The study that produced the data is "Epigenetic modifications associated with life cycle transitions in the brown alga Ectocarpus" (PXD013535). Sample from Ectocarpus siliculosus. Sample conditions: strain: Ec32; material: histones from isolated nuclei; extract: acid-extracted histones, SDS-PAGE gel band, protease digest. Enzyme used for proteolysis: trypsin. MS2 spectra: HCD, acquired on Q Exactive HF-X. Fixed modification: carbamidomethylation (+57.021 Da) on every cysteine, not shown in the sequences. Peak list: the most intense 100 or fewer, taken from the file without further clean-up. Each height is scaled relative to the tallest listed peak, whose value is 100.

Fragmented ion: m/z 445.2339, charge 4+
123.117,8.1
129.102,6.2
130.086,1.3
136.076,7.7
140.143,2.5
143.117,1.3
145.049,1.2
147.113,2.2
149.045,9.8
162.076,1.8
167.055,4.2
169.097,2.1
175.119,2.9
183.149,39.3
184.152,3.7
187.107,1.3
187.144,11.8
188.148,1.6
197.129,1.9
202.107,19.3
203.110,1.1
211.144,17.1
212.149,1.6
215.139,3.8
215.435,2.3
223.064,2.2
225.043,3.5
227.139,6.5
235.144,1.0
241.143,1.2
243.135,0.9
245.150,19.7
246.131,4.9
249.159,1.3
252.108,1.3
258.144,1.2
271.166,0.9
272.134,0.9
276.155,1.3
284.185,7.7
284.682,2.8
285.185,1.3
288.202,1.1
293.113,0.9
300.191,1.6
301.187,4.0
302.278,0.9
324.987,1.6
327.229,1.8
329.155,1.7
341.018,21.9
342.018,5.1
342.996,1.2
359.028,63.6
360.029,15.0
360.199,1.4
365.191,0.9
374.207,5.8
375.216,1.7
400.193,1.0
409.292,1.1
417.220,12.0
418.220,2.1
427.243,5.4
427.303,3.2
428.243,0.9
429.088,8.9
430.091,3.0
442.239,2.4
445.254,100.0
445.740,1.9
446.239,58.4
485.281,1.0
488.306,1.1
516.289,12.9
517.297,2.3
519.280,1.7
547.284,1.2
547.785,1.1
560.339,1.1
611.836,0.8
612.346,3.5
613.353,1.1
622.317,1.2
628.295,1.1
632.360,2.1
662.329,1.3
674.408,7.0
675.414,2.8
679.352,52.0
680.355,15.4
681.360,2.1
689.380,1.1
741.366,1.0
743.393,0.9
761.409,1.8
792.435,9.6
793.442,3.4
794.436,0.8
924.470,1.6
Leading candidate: INHFTQIYELDKEK, 0.90
Monoisotopic mass: 1776.9046 Da
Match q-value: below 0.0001
Protein's organism: Ectocarpus siliculosus
Explained peaks:
m/z 136.076: imm Y
m/z 129.102: y1-H2O
m/z 147.113: y1
m/z 632.360: y5
m/z 761.409: y6
m/z 519.280: y4
m/z 924.470: y7
m/z 130.086: y1-NH3
m/z 276.155: y2
m/z 258.144: y2-H2O
m/z 741.366: b6
m/z 365.191: b3
m/z 743.393: y6-H2O
Probably mixed in: RGDLIGVTGYPGK [z=3] - y3 301.187, b3 329.155, b4 442.239, b6 612.346, y6 622.317